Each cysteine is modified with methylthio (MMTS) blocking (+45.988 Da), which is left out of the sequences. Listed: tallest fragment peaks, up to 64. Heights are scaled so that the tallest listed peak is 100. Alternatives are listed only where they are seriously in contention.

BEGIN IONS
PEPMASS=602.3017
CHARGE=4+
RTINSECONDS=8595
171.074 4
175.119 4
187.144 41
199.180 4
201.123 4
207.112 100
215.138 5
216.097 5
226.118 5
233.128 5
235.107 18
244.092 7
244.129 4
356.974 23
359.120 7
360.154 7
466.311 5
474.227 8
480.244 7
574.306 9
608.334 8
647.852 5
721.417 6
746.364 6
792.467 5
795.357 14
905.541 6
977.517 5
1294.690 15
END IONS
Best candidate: SFNEDYLDKPYELAIKDFAK (90%)
Mods: none
Chemical formula: C112H164N24O35
Monoisotopic mass: 2405.1791 Da
Mass error: -0.6 ppm
Explained intensity: 58%
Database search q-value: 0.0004
Protein match: 6-phosphofructo-2-kinase 2 (PFK27, Q12471)
Taxon: Saccharomyces cerevisiae
Measured neutral mass: 2405.178 Da
Interpreted peaks:
480.244,y4
608.334,y5
721.417,y6
792.467,y7
905.541,y8
1294.690,y11
647.852,y11^2+
235.107,b2
201.123,y2-NH3
207.112,a2
216.097,internal NE-CO
244.092,internal NE
244.129,internal DK
359.120,internal NED

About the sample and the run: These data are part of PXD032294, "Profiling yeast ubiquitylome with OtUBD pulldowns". organism=Saccharomyces cerevisiae. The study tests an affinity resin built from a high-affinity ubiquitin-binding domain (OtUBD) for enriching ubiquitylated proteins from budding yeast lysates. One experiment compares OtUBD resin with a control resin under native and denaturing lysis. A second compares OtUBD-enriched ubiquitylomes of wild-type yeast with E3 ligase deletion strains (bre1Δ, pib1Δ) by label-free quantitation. The proteins were cleaved with trypsin. The mass spectrometer was Q Exactive.